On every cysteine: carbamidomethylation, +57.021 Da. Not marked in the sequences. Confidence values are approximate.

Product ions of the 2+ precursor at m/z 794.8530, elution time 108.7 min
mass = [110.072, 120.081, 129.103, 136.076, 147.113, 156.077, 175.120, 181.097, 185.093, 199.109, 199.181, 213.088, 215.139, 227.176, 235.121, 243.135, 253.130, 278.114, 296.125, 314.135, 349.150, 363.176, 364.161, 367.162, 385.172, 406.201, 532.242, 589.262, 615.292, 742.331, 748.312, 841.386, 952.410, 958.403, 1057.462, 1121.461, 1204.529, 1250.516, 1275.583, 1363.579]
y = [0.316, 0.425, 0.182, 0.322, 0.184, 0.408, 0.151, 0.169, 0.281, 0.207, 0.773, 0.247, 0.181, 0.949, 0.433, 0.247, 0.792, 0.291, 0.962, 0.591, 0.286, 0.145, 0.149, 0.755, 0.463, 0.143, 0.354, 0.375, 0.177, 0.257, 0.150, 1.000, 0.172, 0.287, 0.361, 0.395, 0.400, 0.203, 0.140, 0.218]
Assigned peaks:
110.072 → immonium H
120.081 → immonium F
156.077 → y1
181.097 → internal PT-H2O
185.093 → a2
199.109 → internal PT
213.088 → b2
235.121 → y2-H2O
253.130 → y2
296.125 → b3-H2O
314.135 → b3
363.176 → y3-H2O
364.161 → y3-NH3
367.162 → b4-H2O
385.172 → b4
532.242 → b5
589.262 → internal PESFQ
615.292 → y5
748.312 → b7
841.386 → y7
952.410 → y8-H2O
1057.462 → y9
1204.529 → y10
What it could be:
  DPTAFSEPESFQPH, probability 99%
Modifications: none; Molecular formula: C71H97N17O25; Intensity explained: 64%; Bonds covered: 8 of 13

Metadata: Organism(s): Homo sapiens. The experiment used HCD for fragmentation.